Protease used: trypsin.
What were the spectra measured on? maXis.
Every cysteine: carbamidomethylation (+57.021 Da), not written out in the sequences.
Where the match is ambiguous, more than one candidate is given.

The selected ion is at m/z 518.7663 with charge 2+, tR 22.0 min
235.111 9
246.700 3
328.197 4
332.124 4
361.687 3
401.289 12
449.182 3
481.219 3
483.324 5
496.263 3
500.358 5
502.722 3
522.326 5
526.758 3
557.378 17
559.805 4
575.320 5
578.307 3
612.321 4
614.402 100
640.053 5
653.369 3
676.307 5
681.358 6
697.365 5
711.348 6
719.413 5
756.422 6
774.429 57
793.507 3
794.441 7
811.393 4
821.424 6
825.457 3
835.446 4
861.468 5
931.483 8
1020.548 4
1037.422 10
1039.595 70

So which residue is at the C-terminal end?
R, that is, arginine.

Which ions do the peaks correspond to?
401.289 (y3), 500.358 (y4), 557.378 (y5), 614.402 (y6), 774.429 (y7), 235.111 (a2)

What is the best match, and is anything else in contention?
DFCGGVIIR
Estimated probability: 99%

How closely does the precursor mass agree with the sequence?
A theoretical m/z of 518.7659 puts the error at +0.9 ppm.

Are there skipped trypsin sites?
Missed sites: 0.

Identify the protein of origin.
Vitamin K-dependent protein Z (PROZ, P22891), residues 201 to 209.